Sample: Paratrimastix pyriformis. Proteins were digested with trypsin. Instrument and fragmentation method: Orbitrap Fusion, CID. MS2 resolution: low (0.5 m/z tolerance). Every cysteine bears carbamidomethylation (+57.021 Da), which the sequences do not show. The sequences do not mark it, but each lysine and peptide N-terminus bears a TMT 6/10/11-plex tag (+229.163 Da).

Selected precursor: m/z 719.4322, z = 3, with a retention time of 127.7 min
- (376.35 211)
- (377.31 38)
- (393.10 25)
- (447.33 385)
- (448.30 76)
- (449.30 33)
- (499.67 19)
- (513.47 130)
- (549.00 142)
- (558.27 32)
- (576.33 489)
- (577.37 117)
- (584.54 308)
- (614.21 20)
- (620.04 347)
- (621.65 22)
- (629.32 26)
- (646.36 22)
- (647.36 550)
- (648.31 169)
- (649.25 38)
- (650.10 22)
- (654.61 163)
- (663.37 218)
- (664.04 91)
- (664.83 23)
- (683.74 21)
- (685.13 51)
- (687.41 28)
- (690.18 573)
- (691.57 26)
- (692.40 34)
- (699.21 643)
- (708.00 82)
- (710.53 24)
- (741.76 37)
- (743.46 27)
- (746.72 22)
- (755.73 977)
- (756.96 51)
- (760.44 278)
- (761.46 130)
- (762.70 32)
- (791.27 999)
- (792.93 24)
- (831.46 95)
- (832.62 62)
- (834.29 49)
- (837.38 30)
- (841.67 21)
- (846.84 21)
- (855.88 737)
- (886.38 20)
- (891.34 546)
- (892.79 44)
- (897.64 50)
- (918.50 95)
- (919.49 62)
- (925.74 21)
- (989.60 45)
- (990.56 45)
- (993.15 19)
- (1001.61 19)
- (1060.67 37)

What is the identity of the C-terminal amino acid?
Lysine, K.

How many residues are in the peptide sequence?
The peptide has 17 residues.

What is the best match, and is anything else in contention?
RGEVLLQAAASALAEAK
Assignment confidence: very strong
Could also be: -

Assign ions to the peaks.
| m/z | ion |
|---|---|
| 376.35 | y1 |
| 447.33 | y2 |
| 576.33 | y3 |
| 647.36 | y4 |
| 760.44 | y5 |
| 831.46 | y6 |
| 918.50 | y7 |
| 989.60 | y8 |
| 1060.67 | y9 |
| 792.93 | y14^2 |
| 897.64 | b6 |
| 513.47 | b7^2 |
| 549.00 | b8^2 |
| 584.54 | b9^2 |
| 620.04 | b10^2 |
| 663.37 | b11^2 |
| 699.21 | b12^2 |
| 755.73 | b13^2 |
| 791.27 | b14^2 |
| 855.88 | b15^2 |
| 891.34 | b16^2 |
| 558.27 | y3-H2O |
| 629.32 | y4-H2O |
| 654.61 | b11-H2O^2 |
| 377.31 | y1 13C |
| 448.30 | y2 13C |
| 577.37 | y3 13C |
| 648.31 | y4 13C |
| 761.46 | y5 13C |
| 832.62 | y6 13C |
| 919.49 | y7 13C |

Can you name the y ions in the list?
y1, y2, y3, y4, y5, y6, y7, y8, y9 and y14.

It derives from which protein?
E3 ubiquitin-protein ligase HERC2 (PAPYR_6903, A0ABQ8UH86), residues 533 to 549.

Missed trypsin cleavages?
1, namely after R1.